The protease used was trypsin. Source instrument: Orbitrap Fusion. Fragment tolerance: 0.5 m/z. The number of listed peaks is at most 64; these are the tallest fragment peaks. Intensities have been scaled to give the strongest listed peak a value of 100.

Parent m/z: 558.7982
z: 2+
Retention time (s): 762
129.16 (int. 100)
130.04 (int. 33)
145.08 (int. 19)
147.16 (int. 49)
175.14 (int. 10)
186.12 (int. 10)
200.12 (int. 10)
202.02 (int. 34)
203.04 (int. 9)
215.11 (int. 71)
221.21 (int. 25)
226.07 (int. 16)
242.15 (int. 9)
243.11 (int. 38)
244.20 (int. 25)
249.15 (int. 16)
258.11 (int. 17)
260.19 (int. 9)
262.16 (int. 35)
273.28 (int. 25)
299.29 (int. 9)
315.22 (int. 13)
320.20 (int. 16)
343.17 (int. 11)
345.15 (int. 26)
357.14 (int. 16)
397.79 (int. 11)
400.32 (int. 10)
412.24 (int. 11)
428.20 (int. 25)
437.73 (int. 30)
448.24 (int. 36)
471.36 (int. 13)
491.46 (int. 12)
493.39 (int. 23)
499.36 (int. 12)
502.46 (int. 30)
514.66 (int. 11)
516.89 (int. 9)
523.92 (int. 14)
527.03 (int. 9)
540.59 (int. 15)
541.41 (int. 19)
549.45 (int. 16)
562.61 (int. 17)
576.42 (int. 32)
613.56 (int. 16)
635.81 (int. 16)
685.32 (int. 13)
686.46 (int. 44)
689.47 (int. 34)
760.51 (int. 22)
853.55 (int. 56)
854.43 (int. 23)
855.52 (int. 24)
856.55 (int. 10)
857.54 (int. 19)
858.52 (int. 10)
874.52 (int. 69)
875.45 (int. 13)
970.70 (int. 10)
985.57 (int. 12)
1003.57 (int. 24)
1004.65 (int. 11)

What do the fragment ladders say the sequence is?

The neutral mass calculated from the precursor m/z 558.7982 and charge 2+ is 1115.582 Da.

From the C-terminus, the y series, with water plus one proton (19.018) as its origin:
y1 147.16: +128.14 = K/Q
y2 262.16: +115.00 = D
y? 448.24: +186.08 = a gap that fits W, or A + D, or E + G, or S + V (order open)
y? 576.42: +128.18 = K/Q
y? 689.47: +113.05 = L/I
y? 760.51: +71.04 = A
y? 874.52: +114.01 = N
y? 1003.57: +129.05 = E
Gap from the last y ion to MH+: 113.02 = L/I

b series, reading in from the N-terminus, initial value a proton (1.007):
b2 243.11: +242.10 = a gap that fits E + L/I, or K/Q + N (order open)
b3 357.14: +114.03 = N
b4 428.20: +71.06 = A
b5 541.41: +113.21 = L/I
b? 855.52: +314.11 = a gap that fits K/Q + W (order open)
From the final b ion to the full peptide (MH+, water subtracted): 243.06 = a gap that fits D + K/Q, or E + N, or G + W, or R + S (order open)

These singly charged ions give only part of the sequence: LENAL(K/Q)(186.08 Da)D(K/Q). Any L could be I.

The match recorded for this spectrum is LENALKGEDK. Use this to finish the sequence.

GE accounts for the 186.08 gap (calc. 186.064).
Total: 1115.582 Da calculated, 1115.582 Da from the precursor.

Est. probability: 0.99
Fragment matches: 129.16 y(1)-H2O, 147.16 y(1), 215.11 a(2), 243.11 b(2), 262.16 y(2), 357.14 b(3), 400.32 a(4), 428.20 b(4), 437.73 y(8) 2+, 448.24 y(4), 502.46 y(9) 2+, 541.41 b(5), 576.42 y(5), 689.47 y(6), 760.51 y(7), 855.52 b(8), 874.52 y(8), 875.45 y(8) 13C, 985.57 y(9)-H2O, 1003.57 y(9), 1004.65 y(9) 13C